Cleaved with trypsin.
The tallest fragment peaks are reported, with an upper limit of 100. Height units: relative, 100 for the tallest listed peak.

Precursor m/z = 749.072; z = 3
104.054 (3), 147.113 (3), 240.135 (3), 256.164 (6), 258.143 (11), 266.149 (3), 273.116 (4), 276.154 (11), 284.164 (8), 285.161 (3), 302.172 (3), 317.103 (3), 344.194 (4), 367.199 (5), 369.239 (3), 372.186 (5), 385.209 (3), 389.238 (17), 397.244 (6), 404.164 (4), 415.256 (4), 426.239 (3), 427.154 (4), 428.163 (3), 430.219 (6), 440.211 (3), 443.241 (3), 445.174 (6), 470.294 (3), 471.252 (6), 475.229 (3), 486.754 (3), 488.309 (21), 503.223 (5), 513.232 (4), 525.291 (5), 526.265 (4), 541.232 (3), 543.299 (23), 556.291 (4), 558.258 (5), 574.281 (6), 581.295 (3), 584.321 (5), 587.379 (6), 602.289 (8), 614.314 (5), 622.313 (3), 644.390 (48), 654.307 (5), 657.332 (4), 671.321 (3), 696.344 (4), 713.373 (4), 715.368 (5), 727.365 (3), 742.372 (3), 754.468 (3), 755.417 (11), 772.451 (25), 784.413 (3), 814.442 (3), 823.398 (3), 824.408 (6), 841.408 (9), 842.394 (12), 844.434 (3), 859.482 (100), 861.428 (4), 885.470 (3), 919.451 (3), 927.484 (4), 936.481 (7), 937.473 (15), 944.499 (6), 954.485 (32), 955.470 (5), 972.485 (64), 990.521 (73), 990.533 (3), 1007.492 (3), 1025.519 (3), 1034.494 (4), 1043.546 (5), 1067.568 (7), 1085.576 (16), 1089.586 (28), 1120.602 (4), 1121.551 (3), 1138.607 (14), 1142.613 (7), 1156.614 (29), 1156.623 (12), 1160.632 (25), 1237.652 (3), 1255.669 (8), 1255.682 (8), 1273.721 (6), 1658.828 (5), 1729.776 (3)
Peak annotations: imm M = 104.054; y1 = 147.113; int. GVV = 256.164; y2-H2O = 258.143; int. SQG = 273.116; y2 = 276.154; b3-H2O = 284.164; b3 = 302.172; int. NSD = 317.103; int. SQGV = 372.186; y3 = 389.238; b4-H2O = 397.244; int. MSQG = 404.164; b4 = 415.256; y4-H2O = 470.294; y9-H2O++ = 486.754; y4 = 488.309; b5-H2O = 525.291; b5-NH3 = 526.265; b5 = 543.299; y5 = 587.379; y6 = 644.390; b6 = 657.332; b7-NH3 = 727.365; y7-H2O = 754.468; y7-NH3 = 755.417; y7 = 772.451; b8-H2O = 841.408; b8-NH3 = 842.394; y8 = 859.482; a9 = 944.499; b9-H2O = 954.485; b9-NH3 = 955.470; b9 = 972.485; y9 = 990.533; b10-H2O = 1067.568; b10 = 1085.576; y10 = 1089.586; b11-H2O = 1138.607; y11-H2O = 1142.613; b11 = 1156.623; y11 = 1160.632; b12-H2O = 1237.652; b12 = 1255.682; y12 = 1273.721; b16 = 1658.828
Leading candidate: LSTIQNSDIIAVMSQGVVIEK
Chance of being right: 0.99
Elemental formula: C97H169N25O33S
Backbone bonds with an ion: 16 of 20
Order not shown by the fragments: L1-T3, S7-I9